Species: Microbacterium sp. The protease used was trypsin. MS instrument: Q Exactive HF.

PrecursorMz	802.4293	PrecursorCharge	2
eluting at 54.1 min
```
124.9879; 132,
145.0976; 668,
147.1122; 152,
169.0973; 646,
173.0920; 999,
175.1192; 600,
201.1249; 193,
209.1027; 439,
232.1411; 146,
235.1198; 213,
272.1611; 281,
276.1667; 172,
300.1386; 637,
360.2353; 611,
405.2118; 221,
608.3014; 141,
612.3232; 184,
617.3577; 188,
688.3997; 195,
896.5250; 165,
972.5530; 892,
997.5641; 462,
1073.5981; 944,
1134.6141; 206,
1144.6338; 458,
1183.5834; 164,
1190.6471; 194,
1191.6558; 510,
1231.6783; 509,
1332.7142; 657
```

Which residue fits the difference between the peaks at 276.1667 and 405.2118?
The separation is 129.0451, consistent with glutamate (E) at residue mass 129.0426.

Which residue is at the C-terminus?
The residue is arginine (R).

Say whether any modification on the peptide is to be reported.
Modifications to report: none.

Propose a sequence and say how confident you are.
TAVTSATGNLALVETR
Probability: 90%
Other contenders: none in contention

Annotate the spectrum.
y1: 175.12
y2: 276.17
y3: 405.21
y5: 617.36
y6: 688.40
y9: 972.55
y10: 1073.60
y11: 1144.63
y13: 1332.71
b2: 173.09
b3: 272.16
a2: 145.10
internal VT: 201.12

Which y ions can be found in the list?
y1, y2, y3, y5, y6, y9, y10, y11 and y13.

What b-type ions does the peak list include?
b2 and b3.